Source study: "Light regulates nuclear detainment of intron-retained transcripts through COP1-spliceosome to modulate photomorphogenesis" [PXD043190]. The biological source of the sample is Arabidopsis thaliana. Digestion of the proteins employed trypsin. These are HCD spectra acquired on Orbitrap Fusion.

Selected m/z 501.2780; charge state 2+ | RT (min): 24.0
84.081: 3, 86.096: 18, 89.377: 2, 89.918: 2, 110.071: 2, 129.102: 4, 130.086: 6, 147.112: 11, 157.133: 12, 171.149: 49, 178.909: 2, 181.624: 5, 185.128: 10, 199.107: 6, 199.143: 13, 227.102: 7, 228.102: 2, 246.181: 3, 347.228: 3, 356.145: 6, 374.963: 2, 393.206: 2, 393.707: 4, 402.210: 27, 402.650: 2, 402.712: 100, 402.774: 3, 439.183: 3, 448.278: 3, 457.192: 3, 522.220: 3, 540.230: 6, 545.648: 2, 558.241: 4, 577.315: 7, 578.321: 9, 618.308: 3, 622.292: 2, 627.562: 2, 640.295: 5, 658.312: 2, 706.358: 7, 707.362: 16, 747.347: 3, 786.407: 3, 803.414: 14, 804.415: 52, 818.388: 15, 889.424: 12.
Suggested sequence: VVPEETTVK
Estimated probability: 0.99
Could also be: none
Modifications: none | Theoretical neutral mass: 1000.5441 Da | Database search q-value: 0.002 | Residues whose order the peaks leave open: none
Explained peaks:
| m/z | ion |
|---|---|
| 171.149 | a(2) |
| 402.210 | y(7) 2+ |
| 803.414 | y(7) |
| 199.143 | b(2) |
| 147.112 | y(1) |
| 577.315 | y(5) |
| 706.358 | y(6) |
| 130.086 | y(1)-NH3 |
| 356.145 | internal PEE |
| 129.102 | y(1)-H2O |
| 558.241 | internal PEETT |
| 457.192 | internal PEET |
| 448.278 | y(4) |
| 84.081 | imm K-NH3 |
| 347.228 | y(3) |
| 246.181 | y(2) |
| 393.206 | y(7)-H2O 2+ |